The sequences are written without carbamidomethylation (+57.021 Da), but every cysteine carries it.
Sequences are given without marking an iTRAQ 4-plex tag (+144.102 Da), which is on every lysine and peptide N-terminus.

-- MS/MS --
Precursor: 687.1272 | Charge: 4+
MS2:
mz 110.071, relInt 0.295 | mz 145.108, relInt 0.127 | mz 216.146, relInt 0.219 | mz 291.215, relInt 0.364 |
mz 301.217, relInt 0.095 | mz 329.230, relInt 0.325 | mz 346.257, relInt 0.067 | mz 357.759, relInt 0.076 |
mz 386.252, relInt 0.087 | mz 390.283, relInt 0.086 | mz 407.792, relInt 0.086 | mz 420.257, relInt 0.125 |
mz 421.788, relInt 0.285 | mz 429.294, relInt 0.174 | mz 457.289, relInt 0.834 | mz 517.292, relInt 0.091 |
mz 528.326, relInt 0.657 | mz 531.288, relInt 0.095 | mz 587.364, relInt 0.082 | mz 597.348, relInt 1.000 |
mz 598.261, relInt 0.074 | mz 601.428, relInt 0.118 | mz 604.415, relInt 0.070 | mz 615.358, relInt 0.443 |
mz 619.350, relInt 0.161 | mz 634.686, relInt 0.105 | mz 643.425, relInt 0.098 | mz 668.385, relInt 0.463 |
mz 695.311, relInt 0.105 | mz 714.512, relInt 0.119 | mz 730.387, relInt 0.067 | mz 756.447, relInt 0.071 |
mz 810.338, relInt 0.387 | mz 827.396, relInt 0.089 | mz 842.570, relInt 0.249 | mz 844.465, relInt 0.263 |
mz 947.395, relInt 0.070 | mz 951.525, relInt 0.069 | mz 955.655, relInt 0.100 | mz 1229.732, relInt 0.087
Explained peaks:
mz,ion
110.071,Imm-H
145.108,tag ion
291.215,y(1)
301.217,b(3)^2+
357.759,b(4)^2+
420.257,y(2)
421.788,b(5)^2+
531.288,y(3)-17
601.428,b(3)
619.350,y(4)
634.686,b(14)^3+
695.311,PDRNPD internal
714.512,b(4)
730.387,y(5)-17
827.396,y(13)^2+
842.570,b(5)
844.465,y(6)
951.525,b(14)^2+
955.655,b(6)
Hits:
#1 KLALQLHPDRNPDDPQAQEK - very likely, 90%
Formula: C111[13C]9H197N34[15N]3O36 | Monoisotopic mass: 2744.4935 Da | Mass error: -5.0 ppm | Intensity explained: 35% | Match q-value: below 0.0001 | From protein: DnaJ homolog subfamily B member 11 (Dnajb11, Q99KV1)

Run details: Sample from Mus musculus. Conditions of this sample: material: sperm; itraq mix: Cmtm4 knockout and wild type. The protease used was trypsin. For these measurements the instrument was Q Exactive.